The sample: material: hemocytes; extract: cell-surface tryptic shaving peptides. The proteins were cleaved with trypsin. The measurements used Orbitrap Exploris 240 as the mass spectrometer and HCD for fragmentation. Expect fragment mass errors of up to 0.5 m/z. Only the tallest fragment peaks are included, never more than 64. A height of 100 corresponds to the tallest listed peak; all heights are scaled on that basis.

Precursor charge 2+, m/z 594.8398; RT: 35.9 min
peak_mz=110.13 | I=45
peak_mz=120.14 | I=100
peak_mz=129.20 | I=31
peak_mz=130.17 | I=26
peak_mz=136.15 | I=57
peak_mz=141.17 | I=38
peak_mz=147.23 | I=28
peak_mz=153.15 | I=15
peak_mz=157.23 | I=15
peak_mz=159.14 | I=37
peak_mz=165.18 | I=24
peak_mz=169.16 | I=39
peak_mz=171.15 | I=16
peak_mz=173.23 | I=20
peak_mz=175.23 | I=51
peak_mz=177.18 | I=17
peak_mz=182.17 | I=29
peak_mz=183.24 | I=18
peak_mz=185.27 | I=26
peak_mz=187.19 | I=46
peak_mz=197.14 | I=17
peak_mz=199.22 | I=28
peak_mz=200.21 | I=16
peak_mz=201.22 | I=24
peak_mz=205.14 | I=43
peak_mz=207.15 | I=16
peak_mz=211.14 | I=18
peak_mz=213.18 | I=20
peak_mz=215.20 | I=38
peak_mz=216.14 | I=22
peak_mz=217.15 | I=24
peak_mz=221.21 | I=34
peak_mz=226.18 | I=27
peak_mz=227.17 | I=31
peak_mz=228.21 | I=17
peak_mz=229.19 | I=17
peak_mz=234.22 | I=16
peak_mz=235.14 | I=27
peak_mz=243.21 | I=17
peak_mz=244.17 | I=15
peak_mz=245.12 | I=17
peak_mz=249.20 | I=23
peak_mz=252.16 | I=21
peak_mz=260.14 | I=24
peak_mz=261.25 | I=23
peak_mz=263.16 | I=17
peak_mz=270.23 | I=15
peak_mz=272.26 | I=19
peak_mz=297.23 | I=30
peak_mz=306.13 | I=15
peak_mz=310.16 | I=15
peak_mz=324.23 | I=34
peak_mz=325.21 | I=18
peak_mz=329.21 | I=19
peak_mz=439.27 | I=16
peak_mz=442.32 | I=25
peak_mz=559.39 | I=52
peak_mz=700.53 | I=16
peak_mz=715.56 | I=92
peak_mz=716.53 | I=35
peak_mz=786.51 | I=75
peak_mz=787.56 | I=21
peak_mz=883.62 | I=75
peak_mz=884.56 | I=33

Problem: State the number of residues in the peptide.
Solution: The peptide is 12 residues long.

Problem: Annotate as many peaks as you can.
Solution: 157.23 [y1-H2O] | 175.23 [y1] | 177.18 [a2] | 187.19 [b2-H2O] | 205.14 [b2] | 270.23 [y2-H2O] | 306.13 [b3] | 442.32 [y9^2+] | 559.39 [y5] | 715.56 [y7] | 716.53 [y7 isotope] | 786.51 [y8] | 787.56 [y8 isotope] | 883.62 [y9] | 884.56 [y9 isotope]

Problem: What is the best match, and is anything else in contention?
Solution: FGTPAGVSALIR (high)

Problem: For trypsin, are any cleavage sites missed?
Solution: Count: 0.

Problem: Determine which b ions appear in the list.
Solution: b2 and b3.

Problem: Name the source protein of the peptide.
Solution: Innexin (551165, A0A7M7MWB3), residues 314 to 325.